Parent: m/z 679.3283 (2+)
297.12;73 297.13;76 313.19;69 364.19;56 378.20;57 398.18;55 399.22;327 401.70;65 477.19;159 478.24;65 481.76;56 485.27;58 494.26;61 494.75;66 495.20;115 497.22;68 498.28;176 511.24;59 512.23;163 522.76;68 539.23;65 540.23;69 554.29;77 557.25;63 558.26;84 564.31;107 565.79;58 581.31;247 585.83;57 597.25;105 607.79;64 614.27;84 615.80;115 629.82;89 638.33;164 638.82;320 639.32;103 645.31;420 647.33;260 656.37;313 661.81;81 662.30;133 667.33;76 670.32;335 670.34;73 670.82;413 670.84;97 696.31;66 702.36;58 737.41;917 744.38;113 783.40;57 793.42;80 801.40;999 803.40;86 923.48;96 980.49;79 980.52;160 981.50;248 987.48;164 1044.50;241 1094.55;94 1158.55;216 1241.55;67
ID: QANGWGVM(+15.99)VSHR
Match probability: 0.99
Alternative assignments: none
Theoretical neutral mass: 1356.6357 Da; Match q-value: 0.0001; Specificity: one end was not made by the enzyme; Order not shown by the fragments: Q1-A2, S10-R12
Fragment ions: 297.12 b3-NH3, 399.22 y3, 498.28 y4, 522.76 y9++, 539.23 b5-H2O, 557.25 b5, 581.31 y5-CH4SO, 597.25 b6-NH3, 614.27 b6, 645.31 y5, 647.33 precursor-CH4SO++, 670.32 precursor-H2O++, 670.82 precursor-NH3++, 696.31 b7-NH3, 737.41 y7-CH4SO, 744.38 y6, 783.40 y7-H2O, 801.40 y7, 923.48 y8-CH4SO, 987.48 y8, 1044.50 y9, 1094.55 y10-CH4SO, 1158.55 y10

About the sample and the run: The sample originates from Homo sapiens. The proteins underwent trypsin digestion. Mass spectrometer used: timsTOF Pro.